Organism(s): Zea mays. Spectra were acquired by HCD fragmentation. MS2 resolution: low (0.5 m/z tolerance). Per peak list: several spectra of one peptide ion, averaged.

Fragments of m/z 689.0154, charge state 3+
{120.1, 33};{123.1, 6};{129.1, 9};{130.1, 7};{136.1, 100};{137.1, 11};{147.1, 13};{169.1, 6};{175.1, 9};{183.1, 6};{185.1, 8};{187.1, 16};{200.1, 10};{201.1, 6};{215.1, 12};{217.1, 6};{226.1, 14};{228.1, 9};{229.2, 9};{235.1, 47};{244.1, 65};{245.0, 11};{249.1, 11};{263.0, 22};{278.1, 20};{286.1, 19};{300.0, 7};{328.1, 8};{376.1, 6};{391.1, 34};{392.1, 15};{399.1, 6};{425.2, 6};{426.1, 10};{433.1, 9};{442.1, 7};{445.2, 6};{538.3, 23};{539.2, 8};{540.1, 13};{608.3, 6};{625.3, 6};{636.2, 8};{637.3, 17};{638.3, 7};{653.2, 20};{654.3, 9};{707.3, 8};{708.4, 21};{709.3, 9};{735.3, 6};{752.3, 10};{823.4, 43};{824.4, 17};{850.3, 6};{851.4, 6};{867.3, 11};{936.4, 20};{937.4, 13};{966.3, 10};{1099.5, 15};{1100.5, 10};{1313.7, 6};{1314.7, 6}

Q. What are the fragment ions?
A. 147.1 = y1, 244.1 = y2, 391.1 = y3, 538.3 = y4, 637.3 = y5, 708.4 = y6, 823.4 = y7, 936.4 = y8, 1099.5 = y9, 1313.7 = y11, 707.3 = y12²⁺, 263.0 = b2, 426.1 = b3, 540.1 = b4, 653.2 = b5, 752.3 = b6, 867.3 = b7, 966.3 = b8, 129.1 = y1-H2O, 226.1 = y2-H2O, 636.2 = b5-NH3, 735.3 = b6-NH3, 850.3 = b7-NH3, 235.1 = a2, 625.3 = a5, 120.1 = immonium F, 136.1 = immonium Y, 539.2 = y4 iso1, 638.3 = y5 iso1, 654.3 = b5 iso1, 709.3 = y6 iso1, 824.4 = y7 iso1, 937.4 = y8 iso1, 1100.5 = y9 iso1, 1314.7 = y11 iso1

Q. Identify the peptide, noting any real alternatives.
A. DFYNLVDVYLDAVFFPK, probability 0.99

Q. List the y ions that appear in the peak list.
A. y1, y2, y3, y4, y5, y6, y7, y8, y9, y11 and y12.